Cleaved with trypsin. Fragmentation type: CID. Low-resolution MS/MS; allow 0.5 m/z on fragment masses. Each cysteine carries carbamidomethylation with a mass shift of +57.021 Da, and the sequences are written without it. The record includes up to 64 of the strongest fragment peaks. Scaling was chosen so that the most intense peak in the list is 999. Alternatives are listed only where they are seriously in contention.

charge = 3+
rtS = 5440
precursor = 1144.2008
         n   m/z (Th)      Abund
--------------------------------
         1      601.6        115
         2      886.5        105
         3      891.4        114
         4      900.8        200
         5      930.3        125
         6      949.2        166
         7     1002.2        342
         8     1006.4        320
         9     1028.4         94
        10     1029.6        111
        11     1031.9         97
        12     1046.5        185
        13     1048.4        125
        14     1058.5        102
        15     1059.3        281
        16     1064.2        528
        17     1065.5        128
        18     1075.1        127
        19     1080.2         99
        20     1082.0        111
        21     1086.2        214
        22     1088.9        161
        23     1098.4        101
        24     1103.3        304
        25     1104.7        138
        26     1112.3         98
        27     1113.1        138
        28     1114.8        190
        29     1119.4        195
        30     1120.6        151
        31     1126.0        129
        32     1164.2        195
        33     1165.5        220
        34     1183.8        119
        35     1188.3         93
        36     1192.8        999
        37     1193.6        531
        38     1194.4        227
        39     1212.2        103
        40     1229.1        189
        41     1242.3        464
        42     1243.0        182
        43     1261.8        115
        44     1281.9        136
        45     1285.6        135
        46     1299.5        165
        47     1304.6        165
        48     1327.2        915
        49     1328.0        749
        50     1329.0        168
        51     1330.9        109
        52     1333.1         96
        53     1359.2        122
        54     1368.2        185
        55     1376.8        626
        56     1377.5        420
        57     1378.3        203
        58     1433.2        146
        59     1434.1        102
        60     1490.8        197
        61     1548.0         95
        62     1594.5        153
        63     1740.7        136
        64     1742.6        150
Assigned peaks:
- y11^2+, 601.6
- y16^2+, 891.4
- y17^2+, 949.2
- y18^2+, 1006.4
- y19^2+, 1064.2
- y20^2+, 1120.6
- y21^2+, 1164.2
- y22^2+, 1192.8
- y23^2+, 1242.3
- y25^2+, 1327.2
- y26^2+, 1376.8
- y27^2+, 1433.2
- b10, 1046.5
- b11, 1103.3
- y12-NH3, 1299.5
- b10-NH3, 1029.6
- b13-H2O, 1285.6
Top candidate: SSYLNIVGLVGSIDN(deam)DFCGTDMTIGTDSALHR selected as M+1 (moderate); else SSYLN(deam)IVGLVGSIDN(deam)DFCGTDMTIGTDSALHR (very low)
A deamidated peptide is hard to tell from a heavier isotope of the unmodified one.
Neutral mass: 3429.581 Da (M+1 peak)